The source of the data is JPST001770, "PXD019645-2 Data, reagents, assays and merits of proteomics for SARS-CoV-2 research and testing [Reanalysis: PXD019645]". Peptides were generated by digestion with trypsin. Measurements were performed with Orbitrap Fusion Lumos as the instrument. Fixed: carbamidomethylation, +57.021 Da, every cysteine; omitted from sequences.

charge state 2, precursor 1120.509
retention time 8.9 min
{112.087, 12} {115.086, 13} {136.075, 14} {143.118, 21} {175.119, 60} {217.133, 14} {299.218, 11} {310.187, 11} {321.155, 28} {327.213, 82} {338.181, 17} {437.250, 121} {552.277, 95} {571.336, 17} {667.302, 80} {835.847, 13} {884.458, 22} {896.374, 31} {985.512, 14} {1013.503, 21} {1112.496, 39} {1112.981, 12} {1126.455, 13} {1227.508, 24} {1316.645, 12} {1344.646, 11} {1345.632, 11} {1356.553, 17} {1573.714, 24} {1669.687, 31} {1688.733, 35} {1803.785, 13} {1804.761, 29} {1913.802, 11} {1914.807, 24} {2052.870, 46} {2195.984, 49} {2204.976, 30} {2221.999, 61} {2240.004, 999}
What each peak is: y1+ +R = 175.119, y2+ +Y = 338.181, y3+ +V = 437.250, y4+ +D = 552.277, y5+ +D = 667.302, y7+ +ND = 896.374, y9+ +TE = 1126.455, y10+ +T = 1227.508, y11+ +E = 1356.553, y14+ +PSE = 1669.687, y16+ +PF = 1913.802, b3+ +GIR = 327.213, b5+ +PF = 571.336, b8+ +PSE = 884.458, b9+ +E = 1013.503, b12+ +TTE = 1344.646, b14+ +ND = 1573.714, b15+ +D = 1688.733, b16+ +D = 1803.785, y2-NH3+ = 321.155, y17-NH3+ = 2052.870, b3-NH3+ = 310.187, a2+ = 143.118, a3+ = 299.218, a9+ = 985.512, a12+ = 1316.645, prec+ = 2240.004, immonium R-NH3 = 112.087, immonium Y = 136.075, y16+ 13C = 1914.807
Best candidate: GIRPFPSEETTENDDDVYR
Assignment confidence: 99%
Monoisotopic mass: 2239.0029 Da | Backbone bonds with an ion: 11 of 18 | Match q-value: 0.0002 | Residues the ladder does not order: G1-R3, P4-F5, P6-E8, T11-E12, N13-D14